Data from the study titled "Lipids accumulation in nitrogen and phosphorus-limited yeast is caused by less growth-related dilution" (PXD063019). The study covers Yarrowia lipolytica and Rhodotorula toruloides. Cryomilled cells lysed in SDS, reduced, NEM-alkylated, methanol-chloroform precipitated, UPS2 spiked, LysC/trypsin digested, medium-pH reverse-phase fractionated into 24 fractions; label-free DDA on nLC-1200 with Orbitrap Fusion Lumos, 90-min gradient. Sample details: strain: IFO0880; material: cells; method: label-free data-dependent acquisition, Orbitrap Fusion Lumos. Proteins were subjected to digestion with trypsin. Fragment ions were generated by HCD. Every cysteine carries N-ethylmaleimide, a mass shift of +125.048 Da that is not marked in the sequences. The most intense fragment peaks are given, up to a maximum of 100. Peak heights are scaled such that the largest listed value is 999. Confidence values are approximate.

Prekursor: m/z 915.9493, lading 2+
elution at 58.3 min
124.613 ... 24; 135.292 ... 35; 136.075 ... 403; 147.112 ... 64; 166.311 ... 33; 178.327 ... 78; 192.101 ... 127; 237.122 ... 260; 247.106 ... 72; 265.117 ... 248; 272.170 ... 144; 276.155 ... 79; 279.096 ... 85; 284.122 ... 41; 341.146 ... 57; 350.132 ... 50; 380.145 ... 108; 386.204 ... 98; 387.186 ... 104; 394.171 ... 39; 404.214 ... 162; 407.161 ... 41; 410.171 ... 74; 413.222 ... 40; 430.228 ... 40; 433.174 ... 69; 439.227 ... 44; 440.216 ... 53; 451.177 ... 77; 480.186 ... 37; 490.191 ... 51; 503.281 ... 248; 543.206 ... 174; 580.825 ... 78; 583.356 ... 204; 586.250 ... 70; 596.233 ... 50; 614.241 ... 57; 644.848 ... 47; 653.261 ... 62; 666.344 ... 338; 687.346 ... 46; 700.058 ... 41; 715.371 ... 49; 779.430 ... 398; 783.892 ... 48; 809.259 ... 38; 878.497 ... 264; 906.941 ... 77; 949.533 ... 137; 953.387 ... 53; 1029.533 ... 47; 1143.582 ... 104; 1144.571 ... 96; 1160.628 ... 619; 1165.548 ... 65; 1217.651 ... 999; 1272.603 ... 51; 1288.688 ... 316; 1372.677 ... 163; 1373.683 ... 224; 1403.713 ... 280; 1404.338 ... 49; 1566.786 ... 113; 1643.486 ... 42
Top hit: YTYDAGPNAVLYVQEK [confident, 99%]
Theoretical neutral mass: 1829.8836 Da
Explained intensity: 73%
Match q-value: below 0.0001
Measured neutral mass: 1829.884 Da
Fragment assignments: immonium Y = 136.075, y1 = 147.112, a2 = 237.122, b2-H2O = 247.106, b2 = 265.117, y2 = 276.155, internal YD = 279.096, internal DAGP = 341.146, internal YDA = 350.132, internal TYD = 380.145, y3-H2O = 386.204, y3-NH3 = 387.186, y3 = 404.214, b3-H2O = 410.171, y4 = 503.281, b4 = 543.206, a5 = 586.250, b5-H2O = 596.233, b5 = 614.241, y12++ = 644.848, b6-H2O = 653.261, y5 = 666.344, y6 = 779.430, y14++ = 783.892, y7 = 878.497, prec-H2O++ = 906.941, y8 = 949.533, y10 = 1160.628, b11 = 1165.548, y11 = 1217.651, y12 = 1288.688, y13 = 1403.713, y14 = 1566.786